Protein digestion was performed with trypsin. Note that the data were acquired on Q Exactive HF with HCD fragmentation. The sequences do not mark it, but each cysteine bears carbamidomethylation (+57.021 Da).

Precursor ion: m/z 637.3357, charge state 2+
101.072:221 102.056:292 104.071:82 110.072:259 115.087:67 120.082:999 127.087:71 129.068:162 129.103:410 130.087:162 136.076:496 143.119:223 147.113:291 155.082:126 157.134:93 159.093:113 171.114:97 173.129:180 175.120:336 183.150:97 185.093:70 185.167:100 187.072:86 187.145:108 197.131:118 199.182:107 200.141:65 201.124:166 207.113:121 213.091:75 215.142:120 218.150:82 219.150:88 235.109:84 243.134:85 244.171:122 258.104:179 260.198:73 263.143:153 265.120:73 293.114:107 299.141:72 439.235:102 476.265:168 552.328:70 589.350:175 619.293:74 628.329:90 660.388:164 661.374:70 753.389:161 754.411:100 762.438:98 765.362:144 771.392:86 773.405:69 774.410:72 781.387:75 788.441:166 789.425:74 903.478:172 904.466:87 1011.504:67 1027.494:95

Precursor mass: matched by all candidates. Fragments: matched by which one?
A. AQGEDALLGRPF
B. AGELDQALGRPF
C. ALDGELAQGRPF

AGELDQALGRPF, choice B.

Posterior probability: 99%
Matched peaks: imm. F at 120.082; imm. E at 102.056; a2+ at 101.072; b3+ at 258.104; y5+ at 589.350; y8+ at 903.478; y4+ at 476.265; y7+ at 788.441; y6+ at 660.388; b2+ at 129.068; y2+ at 263.143; prec-H2O++ at 628.329; b8-NH3+ at 781.387; b10+ at 1011.504